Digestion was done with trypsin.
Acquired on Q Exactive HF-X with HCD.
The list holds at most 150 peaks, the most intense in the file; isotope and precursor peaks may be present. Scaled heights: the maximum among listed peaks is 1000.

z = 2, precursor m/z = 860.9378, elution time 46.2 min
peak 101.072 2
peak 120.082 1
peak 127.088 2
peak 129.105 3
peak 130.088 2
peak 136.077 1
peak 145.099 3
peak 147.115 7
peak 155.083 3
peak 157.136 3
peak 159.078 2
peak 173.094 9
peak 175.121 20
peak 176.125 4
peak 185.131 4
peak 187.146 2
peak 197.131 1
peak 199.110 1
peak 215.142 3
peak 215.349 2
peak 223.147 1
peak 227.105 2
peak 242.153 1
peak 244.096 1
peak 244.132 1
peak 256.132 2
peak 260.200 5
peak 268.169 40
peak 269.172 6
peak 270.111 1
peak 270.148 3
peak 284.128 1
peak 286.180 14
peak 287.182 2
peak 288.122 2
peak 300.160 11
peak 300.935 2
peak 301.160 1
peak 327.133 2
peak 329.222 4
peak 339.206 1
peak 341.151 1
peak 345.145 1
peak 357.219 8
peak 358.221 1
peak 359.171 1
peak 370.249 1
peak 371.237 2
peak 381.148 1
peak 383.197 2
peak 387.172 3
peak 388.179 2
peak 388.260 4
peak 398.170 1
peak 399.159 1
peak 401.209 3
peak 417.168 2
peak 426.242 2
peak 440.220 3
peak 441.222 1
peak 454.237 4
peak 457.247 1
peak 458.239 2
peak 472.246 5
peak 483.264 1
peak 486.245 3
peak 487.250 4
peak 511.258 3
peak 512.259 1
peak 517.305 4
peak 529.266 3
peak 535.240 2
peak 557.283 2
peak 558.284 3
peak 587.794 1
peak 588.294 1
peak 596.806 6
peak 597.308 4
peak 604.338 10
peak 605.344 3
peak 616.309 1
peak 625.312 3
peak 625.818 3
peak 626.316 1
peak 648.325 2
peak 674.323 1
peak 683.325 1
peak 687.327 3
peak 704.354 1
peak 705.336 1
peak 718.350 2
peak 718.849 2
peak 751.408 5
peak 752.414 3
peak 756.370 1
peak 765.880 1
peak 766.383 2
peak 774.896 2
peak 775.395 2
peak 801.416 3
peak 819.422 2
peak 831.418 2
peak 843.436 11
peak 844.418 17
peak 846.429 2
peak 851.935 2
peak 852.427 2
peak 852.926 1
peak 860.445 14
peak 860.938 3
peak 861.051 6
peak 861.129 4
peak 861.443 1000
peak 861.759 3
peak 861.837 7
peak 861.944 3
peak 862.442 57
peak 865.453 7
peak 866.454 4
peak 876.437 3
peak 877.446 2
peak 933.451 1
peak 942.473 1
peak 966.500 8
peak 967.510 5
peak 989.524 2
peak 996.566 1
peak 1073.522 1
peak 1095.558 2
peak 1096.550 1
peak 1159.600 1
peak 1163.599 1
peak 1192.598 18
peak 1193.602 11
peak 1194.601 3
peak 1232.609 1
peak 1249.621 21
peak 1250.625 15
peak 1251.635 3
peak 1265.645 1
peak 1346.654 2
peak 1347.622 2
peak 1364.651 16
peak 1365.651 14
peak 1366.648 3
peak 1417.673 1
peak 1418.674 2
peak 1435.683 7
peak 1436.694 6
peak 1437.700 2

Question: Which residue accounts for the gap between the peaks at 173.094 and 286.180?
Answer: The spacing of 113.086 matches leucine or isoleucine (L/I), whose residue mass is 113.084.

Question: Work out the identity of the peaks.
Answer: 147.12 is y1 +K, 260.20 is y2 +L, 388.26 is y3 +Q, 517.31 is y4 +E, 604.34 is y5 +S, 751.41 is y6 +F, 865.45 is y7 +N, 966.50 is y8 +T, 1192.60 is y10 +PE, 596.81 is y10 2+, 1249.62 is y11 +G, 625.31 is y11 2+, 1364.65 is y12 +D, 1435.68 is y13 +A, 718.35 is y13 2+, 774.90 is y14 2+ +L, 173.09 is b2 +AT, 286.18 is b3 +L, 357.22 is b4 +A, 472.25 is b5 +D, 529.27 is b6 +G, 129.11 is y1-H2O, 130.09 is y1-NH3, 370.25 is y3-H2O, 371.24 is y3-NH3, 587.79 is y10-H2O 2+, 588.29 is y10-NH3 2+, 616.31 is y11-H2O 2+, 1347.62 is y12-NH3, 1417.67 is y13-H2O, 1418.67 is y13-NH3, 765.88 is y14-H2O 2+, 766.38 is y14-NH3 2+, 155.08 is b2-H2O, 268.17 is b3-H2O, 339.21 is b4-H2O, 454.24 is b5-H2O, 511.26 is b6-H2O, 145.10 is a2, 329.22 is a4, 851.94 is precursor-H2O 2+, 852.43 is precursor-NH3 2+, 860.94 is precursor 2+, 157.14 is int LA-CO, 185.13 is int LA, 187.15 is int TL-CO, 197.13 is int TL-H2O, 199.11 is int PE-CO, 215.14 is int TL, 227.11 is int PE, 242.15 is int QL, 244.10 is int ADG, 270.11 is int DGP, 284.13 is int GPE, 300.16 is int LAD, 327.13 is int ETN-H2O, 341.15 is int ADGP, 345.15 is int ETN, 399.16 is int DGPE, 401.21 is int TLAD, 101.07 is immonium Q, 120.08 is immonium F, 269.17 is b3-H2O iso1, 287.18 is b3 iso1, 358.22 is b4 iso1, 512.26 is b6-H2O iso1, 597.31 is y10 2+ iso1, 605.34 is y5 iso1, 625.82 is y11 2+ iso1, 626.32 is y11 2+ iso2, 718.85 is y13 2+ iso1, 752.41 is y6 iso1, 775.40 is y14 2+ iso1, 852.93 is precursor-NH3 2+ iso1, 866.45 is y7 iso1, 967.51 is y8 iso1, 1193.60 is y10 iso1, 1194.60 is y10 iso2, 1250.63 is y11 iso1, 1251.64 is y11 iso2, 1365.65 is y12 iso1, 1366.65 is y12 iso2, 1436.69 is y13 iso1, 1437.70 is y13 iso2

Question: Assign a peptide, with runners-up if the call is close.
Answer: ATLADGPETNFSEQLK [0.99]

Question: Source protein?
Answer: Replication restart protein PriA (priA, A0AB35FZ05, Leuconostoc gelidum), residues 469 to 484; it is shared, with other genes numbering 1.